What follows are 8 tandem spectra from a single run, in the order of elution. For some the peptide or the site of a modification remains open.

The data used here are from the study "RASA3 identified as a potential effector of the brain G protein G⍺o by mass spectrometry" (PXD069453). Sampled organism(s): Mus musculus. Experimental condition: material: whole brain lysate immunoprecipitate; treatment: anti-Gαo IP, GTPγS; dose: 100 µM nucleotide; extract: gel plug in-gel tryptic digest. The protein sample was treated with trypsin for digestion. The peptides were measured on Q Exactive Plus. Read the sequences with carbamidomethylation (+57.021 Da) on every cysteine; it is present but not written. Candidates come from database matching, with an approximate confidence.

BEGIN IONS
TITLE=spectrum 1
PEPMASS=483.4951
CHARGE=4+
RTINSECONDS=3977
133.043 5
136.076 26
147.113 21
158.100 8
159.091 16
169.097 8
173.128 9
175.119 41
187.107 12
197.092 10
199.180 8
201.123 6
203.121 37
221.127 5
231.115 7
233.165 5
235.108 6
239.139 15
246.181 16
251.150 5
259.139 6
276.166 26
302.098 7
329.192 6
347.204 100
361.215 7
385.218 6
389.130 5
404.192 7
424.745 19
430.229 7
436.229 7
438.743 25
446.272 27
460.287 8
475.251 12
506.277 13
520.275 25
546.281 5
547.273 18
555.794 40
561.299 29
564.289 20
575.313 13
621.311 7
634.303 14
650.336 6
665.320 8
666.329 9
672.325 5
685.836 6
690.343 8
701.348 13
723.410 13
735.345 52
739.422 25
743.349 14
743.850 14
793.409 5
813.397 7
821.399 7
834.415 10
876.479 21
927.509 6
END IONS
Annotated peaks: none
Suggested sequence: no reliable match

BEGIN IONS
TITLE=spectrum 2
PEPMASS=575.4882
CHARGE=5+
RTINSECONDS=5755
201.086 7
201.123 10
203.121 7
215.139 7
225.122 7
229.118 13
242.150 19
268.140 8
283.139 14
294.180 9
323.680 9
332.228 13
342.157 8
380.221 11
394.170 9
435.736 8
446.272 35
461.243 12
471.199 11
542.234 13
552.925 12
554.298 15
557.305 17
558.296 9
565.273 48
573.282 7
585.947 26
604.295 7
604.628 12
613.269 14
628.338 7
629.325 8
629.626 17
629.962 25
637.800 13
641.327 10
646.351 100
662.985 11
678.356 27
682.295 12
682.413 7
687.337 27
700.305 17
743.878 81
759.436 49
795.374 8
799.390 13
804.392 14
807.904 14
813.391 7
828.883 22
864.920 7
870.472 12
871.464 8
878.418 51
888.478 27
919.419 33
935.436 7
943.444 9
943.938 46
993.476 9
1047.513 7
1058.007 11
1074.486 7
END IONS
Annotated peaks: none
Suggested sequence: unassigned

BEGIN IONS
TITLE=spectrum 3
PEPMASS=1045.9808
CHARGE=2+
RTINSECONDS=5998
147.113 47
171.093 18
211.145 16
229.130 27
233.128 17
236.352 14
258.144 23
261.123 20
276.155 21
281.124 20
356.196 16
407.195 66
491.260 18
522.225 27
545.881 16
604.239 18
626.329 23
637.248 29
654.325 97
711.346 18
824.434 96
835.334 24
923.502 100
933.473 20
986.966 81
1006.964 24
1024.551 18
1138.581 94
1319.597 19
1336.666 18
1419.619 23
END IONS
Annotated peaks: none
Suggested sequence: no reliable match

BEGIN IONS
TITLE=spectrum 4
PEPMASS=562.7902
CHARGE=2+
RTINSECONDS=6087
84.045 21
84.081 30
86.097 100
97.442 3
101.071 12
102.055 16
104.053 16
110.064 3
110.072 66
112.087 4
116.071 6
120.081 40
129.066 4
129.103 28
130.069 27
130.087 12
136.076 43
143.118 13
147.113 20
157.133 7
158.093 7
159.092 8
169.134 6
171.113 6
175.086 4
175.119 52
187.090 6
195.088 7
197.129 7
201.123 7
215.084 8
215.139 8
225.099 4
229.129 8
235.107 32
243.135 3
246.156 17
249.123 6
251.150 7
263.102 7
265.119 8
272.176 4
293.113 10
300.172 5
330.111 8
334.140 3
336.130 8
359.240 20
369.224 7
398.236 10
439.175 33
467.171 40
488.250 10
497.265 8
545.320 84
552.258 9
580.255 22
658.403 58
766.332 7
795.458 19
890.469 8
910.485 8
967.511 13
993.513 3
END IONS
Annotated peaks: none
Suggested sequence: not identified

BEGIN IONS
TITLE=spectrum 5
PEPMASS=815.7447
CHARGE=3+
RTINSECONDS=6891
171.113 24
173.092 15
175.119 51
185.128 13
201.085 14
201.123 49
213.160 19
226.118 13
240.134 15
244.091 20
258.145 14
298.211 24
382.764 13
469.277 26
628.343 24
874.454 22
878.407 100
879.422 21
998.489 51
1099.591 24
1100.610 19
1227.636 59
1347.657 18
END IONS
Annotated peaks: none
Suggested sequence: unidentified

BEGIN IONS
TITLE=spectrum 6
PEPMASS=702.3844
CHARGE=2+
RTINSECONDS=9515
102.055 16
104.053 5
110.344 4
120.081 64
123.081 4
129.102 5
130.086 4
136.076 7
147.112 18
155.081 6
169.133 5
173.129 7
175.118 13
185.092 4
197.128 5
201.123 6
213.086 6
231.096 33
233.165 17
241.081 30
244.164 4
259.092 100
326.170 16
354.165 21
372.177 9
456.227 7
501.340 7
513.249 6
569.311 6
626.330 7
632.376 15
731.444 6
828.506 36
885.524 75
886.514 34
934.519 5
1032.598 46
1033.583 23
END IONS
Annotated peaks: 147.112: y(1), 501.340: y(4), 632.376: y(5), 731.444: y(6), 828.506: y(7), 885.524: y(8), 1032.598: y(9), 259.092: b(2), 372.177: b(3), 129.102: y(1)-H2O, 130.086: y(1)-NH3, 241.081: b(2)-H2O, 354.165: b(3)-H2O, 102.055: a(1), 231.096: a(2), 155.081: internal GP, 169.133: internal PV-CO, 197.128: internal PV, 456.227: internal PVMQ, 569.311: internal PVMQI, 104.053: imm. M, 120.081: imm. F
Suggested sequence: EEIFGPVMQILK [99%]
Elemental formula: C65H106N14O18S
Matched intensity: 76%
Species: Mus musculus
Residues the ladder does not order: Q9-L11

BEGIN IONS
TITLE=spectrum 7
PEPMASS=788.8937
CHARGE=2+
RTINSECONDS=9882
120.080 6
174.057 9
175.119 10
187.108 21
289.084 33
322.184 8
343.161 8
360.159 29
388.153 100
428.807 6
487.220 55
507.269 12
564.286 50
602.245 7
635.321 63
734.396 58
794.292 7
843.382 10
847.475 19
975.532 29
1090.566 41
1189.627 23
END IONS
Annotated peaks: none
Suggested sequence: no reliable match

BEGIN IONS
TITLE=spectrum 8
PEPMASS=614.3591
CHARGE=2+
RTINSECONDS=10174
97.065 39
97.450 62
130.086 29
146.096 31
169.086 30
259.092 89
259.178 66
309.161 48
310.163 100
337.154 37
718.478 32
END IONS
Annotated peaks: none
Suggested sequence: unidentified